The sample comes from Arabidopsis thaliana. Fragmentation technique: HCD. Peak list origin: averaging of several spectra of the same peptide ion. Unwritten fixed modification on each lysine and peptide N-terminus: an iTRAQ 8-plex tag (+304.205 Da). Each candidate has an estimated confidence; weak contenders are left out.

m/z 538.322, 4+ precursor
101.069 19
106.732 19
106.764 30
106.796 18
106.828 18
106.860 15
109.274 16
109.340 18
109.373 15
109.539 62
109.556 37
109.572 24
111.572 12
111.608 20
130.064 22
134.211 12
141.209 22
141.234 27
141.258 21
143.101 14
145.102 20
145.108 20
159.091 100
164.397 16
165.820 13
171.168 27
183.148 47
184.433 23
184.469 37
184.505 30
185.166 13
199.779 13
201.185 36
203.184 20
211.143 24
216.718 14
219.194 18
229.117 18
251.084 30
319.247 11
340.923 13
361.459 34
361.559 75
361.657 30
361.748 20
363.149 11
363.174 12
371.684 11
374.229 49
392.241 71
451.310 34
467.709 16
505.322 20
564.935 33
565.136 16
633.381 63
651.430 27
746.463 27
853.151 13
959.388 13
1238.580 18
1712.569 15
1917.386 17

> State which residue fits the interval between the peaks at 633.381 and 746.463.
With a residue mass of 113.084, leucine or isoleucine (L/I) matches the gap of 113.082.

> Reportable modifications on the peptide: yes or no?
None to report.

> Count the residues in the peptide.
Residue count: 13.

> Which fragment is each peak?
451.310: y(1) +K; 651.430: y(3) +IS; 392.241: b(1) +S; 505.322: b(2) +I; 633.381: b(3) +Q; 746.463: b(4) +L; 101.069: imm. Q; 159.091: imm. W

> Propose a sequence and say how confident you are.
#1 SIQLVEEWPLISK, 0.99

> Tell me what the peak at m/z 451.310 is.
The ion y(1) accounts for m/z 451.310: the last residue (K), charge 1+.